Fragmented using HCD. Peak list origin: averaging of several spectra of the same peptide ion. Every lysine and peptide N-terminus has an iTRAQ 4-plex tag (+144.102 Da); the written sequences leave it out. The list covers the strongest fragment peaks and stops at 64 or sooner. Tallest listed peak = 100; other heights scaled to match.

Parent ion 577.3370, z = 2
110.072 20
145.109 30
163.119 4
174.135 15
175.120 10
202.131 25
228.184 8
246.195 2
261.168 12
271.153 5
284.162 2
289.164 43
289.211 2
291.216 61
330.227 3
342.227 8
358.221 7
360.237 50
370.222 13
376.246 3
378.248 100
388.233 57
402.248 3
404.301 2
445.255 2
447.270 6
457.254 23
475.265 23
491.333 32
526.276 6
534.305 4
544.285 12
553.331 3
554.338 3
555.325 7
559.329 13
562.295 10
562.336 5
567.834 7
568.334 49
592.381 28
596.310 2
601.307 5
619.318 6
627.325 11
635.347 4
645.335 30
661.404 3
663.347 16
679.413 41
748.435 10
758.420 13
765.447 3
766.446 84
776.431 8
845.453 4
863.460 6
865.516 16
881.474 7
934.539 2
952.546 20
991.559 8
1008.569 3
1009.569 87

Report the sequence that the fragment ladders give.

The precursor at m/z 577.3370 with charge 2+ has a neutral mass of 1152.659 Da.

Start at 19.018 (water plus a proton) and follow the y series from the C-terminus:
y1 291.216: +272.198 = K(+144.10)
y2 378.248: +87.032 = S
y3 491.333: +113.085 = L/I
y4 592.381: +101.048 = T
y5 679.413: +87.032 = S
y6 766.446: +87.033 = S
y7 865.516: +99.070 = V
y8 952.546: +87.030 = S
Gap between the last y ion and the whole peptide (MH+): 201.12 = G with the terminal +144.10

The b ions, taken from the N-terminus, build up from a proton (1.007):
b1 202.131: +201.124 = G with the terminal +144.10
b2 289.164: +87.033 = S
b3 388.233: +99.069 = V
b4 475.265: +87.032 = S
b5 562.295: +87.030 = S
b6 663.347: +101.052 = T
b7 776.431: +113.084 = L/I
b8 863.460: +87.029 = S
Subtract the last b ion from the whole peptide (MH+, less water): 272.20 = K(+144.10)

Calculated mass 1152.659 Da; matched peptide GSVSSTISK. Note that the steps do not separate L from I.

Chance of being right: 0.99
Interpreted peaks:
378.25: y2
766.45: y6
291.22: y1
388.23: b3
360.24: a3
568.33: precursor-H2O^2
289.16: b2
679.41: y5
491.33: y3
645.34: b6-H2O
145.11: intact tag
592.38: y4
202.13: b1
475.27: b4
457.25: b4-H2O
952.55: y8
663.35: b6
865.52: y7
174.14: a1
758.42: b7-H2O
370.22: b3-H2O
544.29: b5-H2O
261.17: a2
748.44: y6-H2O
562.30: b5
776.43: b7
447.27: a4
863.46: b8
271.15: b2-H2O
845.45: b8-H2O
635.35: a6
534.31: a5
661.40: y5-H2O
934.54: y8-H2O